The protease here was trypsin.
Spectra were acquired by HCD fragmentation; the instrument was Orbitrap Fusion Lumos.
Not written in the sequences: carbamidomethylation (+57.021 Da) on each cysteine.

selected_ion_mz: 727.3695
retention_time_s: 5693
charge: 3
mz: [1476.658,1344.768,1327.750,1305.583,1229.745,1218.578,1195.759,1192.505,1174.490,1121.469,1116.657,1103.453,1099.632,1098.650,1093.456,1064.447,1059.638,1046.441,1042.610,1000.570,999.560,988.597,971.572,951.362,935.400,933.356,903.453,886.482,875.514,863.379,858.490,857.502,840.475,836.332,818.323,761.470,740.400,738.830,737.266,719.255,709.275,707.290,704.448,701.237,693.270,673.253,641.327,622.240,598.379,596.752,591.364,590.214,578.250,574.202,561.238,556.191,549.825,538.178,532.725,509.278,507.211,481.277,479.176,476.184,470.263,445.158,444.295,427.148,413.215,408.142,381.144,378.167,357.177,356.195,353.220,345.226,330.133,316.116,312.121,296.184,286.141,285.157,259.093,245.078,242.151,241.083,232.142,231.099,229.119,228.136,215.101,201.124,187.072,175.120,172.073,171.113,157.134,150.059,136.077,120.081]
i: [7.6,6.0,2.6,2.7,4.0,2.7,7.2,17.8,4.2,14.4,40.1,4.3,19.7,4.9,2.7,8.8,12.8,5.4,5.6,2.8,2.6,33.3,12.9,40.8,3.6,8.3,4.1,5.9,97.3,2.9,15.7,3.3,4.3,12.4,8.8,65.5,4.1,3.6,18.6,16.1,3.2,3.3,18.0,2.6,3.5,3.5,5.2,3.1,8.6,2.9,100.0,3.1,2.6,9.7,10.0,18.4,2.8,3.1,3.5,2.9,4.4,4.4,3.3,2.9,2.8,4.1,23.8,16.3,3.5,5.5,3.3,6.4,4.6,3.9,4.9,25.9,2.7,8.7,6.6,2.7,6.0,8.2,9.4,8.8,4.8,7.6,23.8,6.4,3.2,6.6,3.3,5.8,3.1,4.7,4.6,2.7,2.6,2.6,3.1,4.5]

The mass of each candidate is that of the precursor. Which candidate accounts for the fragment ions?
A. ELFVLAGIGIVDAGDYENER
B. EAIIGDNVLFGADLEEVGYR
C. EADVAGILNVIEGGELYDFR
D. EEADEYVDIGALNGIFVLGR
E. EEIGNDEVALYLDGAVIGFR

D
Per candidate, the matched b and y ions number 1 for A, 1 for B, 2 for C, 26 for D and 4 for E.

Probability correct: 99%
Annotated peaks:
ion	m/z
y1 +R	175.120
y2 +G	232.142
y3 +L	345.226
y4 +V	444.295
y5 +F	591.364
y5++	296.184
y6 +I	704.448
y7 +G	761.470
y8 +N	875.514
y9 +L	988.597
y10 +A	1059.638
y11 +G	1116.657
y12 +I	1229.745
y13 +D	1344.768
b2 +EE	259.093
b3 +A	330.133
b4 +D	445.158
b5 +E	574.202
b6 +Y	737.266
b7 +V	836.332
b8 +D	951.362
b9 +I	1064.447
b10 +G	1121.469
b11 +A	1192.505
b12 +L	1305.583
b14 +NG	1476.658
y8-NH3	858.490
y9-NH3	971.572
y10-NH3	1042.610
y11-NH3	1099.632
y13-NH3	1327.750
b2-H2O	241.083
b3-H2O	312.121
b4-H2O	427.148
b5-H2O	556.191
b6-H2O	719.255
b7-H2O	818.323
b8-H2O	933.356
b9-H2O	1046.441
b10-H2O	1103.453
b11-H2O	1174.490
a2	231.099
a6	709.275
int IG	171.113
int NG	172.073
int AD	187.072
int DI-CO	201.124
int LN	228.136
int DI	229.119
int IGA	242.151
int DE	245.078
int LNG	285.157
int DIG	286.141
int EAD	316.116
int GALN	356.195
int DIGA	357.177
int YVD	378.167
int DEY	408.142
int ADEY	479.176
int DEYV	507.211
immonium F	120.081
immonium Y	136.077